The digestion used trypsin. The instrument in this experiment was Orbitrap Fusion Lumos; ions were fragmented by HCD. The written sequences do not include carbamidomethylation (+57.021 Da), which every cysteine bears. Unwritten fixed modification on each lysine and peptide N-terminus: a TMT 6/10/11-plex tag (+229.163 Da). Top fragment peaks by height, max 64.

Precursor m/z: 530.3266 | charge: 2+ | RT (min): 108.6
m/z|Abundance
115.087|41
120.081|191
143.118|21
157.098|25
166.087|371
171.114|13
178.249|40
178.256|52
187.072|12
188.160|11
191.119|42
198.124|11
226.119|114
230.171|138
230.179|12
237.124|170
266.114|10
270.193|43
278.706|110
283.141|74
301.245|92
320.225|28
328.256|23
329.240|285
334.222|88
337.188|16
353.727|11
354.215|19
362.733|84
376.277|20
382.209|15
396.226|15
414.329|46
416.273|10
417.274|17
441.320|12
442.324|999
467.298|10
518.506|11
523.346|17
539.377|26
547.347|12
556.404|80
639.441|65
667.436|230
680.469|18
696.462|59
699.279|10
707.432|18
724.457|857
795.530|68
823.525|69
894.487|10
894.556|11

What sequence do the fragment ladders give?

The precursor, m/z 530.3266 with charge state 2+, has neutral mass 1058.639 Da.

The b series is read from the N-terminus and starts from a proton (1.007):
b1 329.240: +328.233 = V with the terminal +229.16
b2 442.324: +113.084 = L/I
b3 539.377: +97.053 = P
b4 667.436: +128.059 = Q
b5 724.457: +57.021 = G
b6 823.525: +99.068 = V
b7 894.556: +71.031 = A
Remainder from the last b ion to MH+ minus water: 147.08 = F

The matched peptide reads VLPQGVAF and has a calculated mass of 1058.633 Da. The mass differences alone cannot distinguish L from I.

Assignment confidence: secure
Annotated peaks: y1 at 166.087, y2 at 237.124, b1 at 329.240, b2 at 442.324, b3 at 539.377, b4 at 667.436, b5 at 724.457, b6 at 823.525, b7 at 894.556, b5-NH3 at 707.432, a1 at 301.245, a2 at 414.329, a4 at 639.441, a5 at 696.462, a6 at 795.530, internal VA-CO at 143.118, internal GV at 157.098, internal VA at 171.114, internal PQ-CO at 198.124, internal PQ at 226.119, internal PQG at 283.141, internal PQGV at 382.209, internal LPQG at 396.226, F immonium at 120.081, cleaved tag at 230.171